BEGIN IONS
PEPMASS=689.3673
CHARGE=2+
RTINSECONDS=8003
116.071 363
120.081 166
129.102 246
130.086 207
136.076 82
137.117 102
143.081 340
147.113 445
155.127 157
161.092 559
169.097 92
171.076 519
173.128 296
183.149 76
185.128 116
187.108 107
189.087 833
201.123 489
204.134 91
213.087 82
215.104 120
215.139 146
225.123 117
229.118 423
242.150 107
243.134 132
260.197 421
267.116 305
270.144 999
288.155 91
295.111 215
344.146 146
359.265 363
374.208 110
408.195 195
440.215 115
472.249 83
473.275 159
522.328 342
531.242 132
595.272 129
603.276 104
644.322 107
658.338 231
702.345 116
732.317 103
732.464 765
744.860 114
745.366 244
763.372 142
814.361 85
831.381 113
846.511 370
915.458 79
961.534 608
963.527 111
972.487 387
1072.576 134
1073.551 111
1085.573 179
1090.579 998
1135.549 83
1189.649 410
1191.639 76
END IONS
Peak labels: 129.102 (y1-H2O), 130.086 (y1-NH3), 136.076 (immonium Y), 147.113 (y1), 161.092 (a2), 171.076 (b2-H2O), 173.128 (int(TV-CO)), 189.087 (b2), 201.123 (int(TV)), 229.118 (int(VE)), 260.197 (y2), 270.144 (b3-H2O), 288.155 (b3), 344.146 (int(VED)), 359.265 (y3), 374.208 (int(PLY)), 440.215 (int(DNPL)), 473.275 (int(PLYV)), 522.328 (y4), 732.464 (y6), 846.511 (y7), 961.534 (y8), 1072.576 (y9-H2O), 1073.551 (y9-NH3), 1090.579 (y9), 1189.649 (y10)
Rank 1: STVEDNPLYVLK [0.99]
Mods: none
Formula: C62H100N14O21
Monoisotopic mass: 1376.7187 Da
Protein's organism: Homo sapiens
Observed mass: 1376.720 Da
Order taken from the database: S1-T2, P7-L8

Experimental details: The sample derives from Homo sapiens. MS2 fragmentation method: HCD.